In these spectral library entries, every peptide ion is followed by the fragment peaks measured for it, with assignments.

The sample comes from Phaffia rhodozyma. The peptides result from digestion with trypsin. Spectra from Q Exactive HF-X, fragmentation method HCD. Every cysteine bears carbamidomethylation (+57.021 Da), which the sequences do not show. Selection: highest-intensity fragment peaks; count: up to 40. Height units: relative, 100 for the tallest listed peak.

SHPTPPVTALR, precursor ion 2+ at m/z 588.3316
110.072(15)(immonium H)  133.043(16)  136.076(26)
156.077(7)  166.061(6)  167.093(7)
175.119(16)(y1)  184.072(10)  195.088(12)
197.103(14)(a2)  207.088(7)(b2-H2O)  208.072(19)
218.059(7)  225.098(95)(b2)  246.156(12)
277.164(6)  296.106(8)  359.240(13)(y3)
367.136(7)  377.234(33)(y7 2+)  385.146(6)
496.299(10)  527.167(6)  527.764(12)
534.205(6)  545.177(9)  552.216(14)
553.320(48)  570.227(17)  652.389(27)
656.408(6)(y6)  753.461(24)(y7)  780.447(6)
820.443(7)  837.469(20)  933.552(6)(y9-H2O)
951.562(100)(y9)  997.500(7)  1037.506(6)
1054.521(13)
Confidence in the match: confident

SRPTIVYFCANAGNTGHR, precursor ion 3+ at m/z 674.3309
120.081(81)(immonium F)  129.102(12)  133.043(32)(immonium C(cam))
136.076(80)(immonium Y)  175.119(43)(y1)  186.087(21)(AN internal)
199.107(17)(PT internal)  201.124(22)  217.447(12)
239.114(24)  272.171(45)  303.202(15)
310.151(24)  345.213(13)  380.159(13)
409.232(19)(b7 2+)  429.188(13)  431.262(15)
470.247(15)(y4)  488.283(17)  500.262(27)
511.230(12)  528.255(28)  555.324(37)(b5)
584.288(14)(y5)  589.309(17)  641.311(87)(y6)
654.392(97)(b6)  657.332(19)  712.347(42)(y7)
809.361(15)(y8-NH3)  816.444(18)  817.455(100)(b7)
826.390(57)(y8)  897.422(39)(y9)  964.524(48)(b8)
1033.537(14)  1040.430(13)(y10-NH3)  1057.456(31)(y10)
1076.487(29)
Confidence in the match: confident

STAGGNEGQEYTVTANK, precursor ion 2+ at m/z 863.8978
129.102(25)(y1-H2O)  133.043(22)  147.113(26)(y1)
171.076(36)(b2-H2O)  189.087(15)(b2)  215.139(14)
216.105(14)  216.119(11)  242.113(26)(b3-H2O)
244.129(12)(y2-NH3)  260.197(14)  261.156(39)(y2)
290.080(28)  332.193(34)(y3)  361.244(75)
373.117(33)  375.170(21)  391.128(44)
413.203(13)  433.240(100)(y4)  486.201(26)
490.288(32)  504.212(41)  532.309(22)(y5)
569.239(25)  587.249(72)  605.260(52)
633.356(41)(y6)  650.318(98)  682.324(25)
700.333(45)  718.345(23)  796.420(35)(y7)
820.423(31)  846.439(57)  925.464(25)(y8)
1053.526(11)(y9)  1110.542(51)(y10)  1239.587(17)(y11)
1468.674(13)
Confidence in the match: confident

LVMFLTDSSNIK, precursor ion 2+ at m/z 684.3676
120.081(14)(immonium F)  129.102(15)(y1-H2O)  147.113(13)(y1)
157.097(13)  175.119(24)  185.165(100)(a2)
200.103(12)  213.160(94)(b2)  225.043(13)
239.095(24)  240.134(16)  251.121(41)(MF-CO internal)
279.116(29)(MF internal)  282.144(14)  299.061(13)
299.173(13)  344.200(23)(b3)  355.070(43)
359.028(77)  392.200(15)(MFL internal)  429.088(50)
506.283(12)  548.304(24)(y5)  549.798(13)
640.352(13)  662.882(15)  663.330(19)(y6)
675.890(19)  693.395(14)  693.730(15)
764.378(64)(y7)  803.462(13)  874.499(15)
877.462(62)(y8)  947.545(10)  991.062(19)
1024.531(50)(y9)  1039.589(41)  1127.642(16)
1155.571(53)(y10)
Confidence in the match: confident

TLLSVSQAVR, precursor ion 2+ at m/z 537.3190
120.081(4)  129.102(4)  149.045(8)
159.113(3)  167.055(29)  168.054(6)
173.128(3)  175.119(7)(y1)  187.144(51)(a2)
199.180(6)  201.123(4)  215.139(30)(b2)
223.063(6)  224.063(4)  232.140(9)
239.095(10)  240.095(7)  281.050(7)
282.051(8)  299.061(90)  300.062(100)
344.976(7)  345.976(10)  359.028(10)
360.028(16)  415.036(13)  416.036(50)
434.047(3)  444.227(4)  463.732(7)
472.738(4)  479.746(5)  501.251(3)
504.108(10)  560.315(18)(y5)  659.383(12)(y6)
701.328(5)  702.330(6)  746.415(37)(y7)
859.498(39)(y8)
Confidence in the match: confident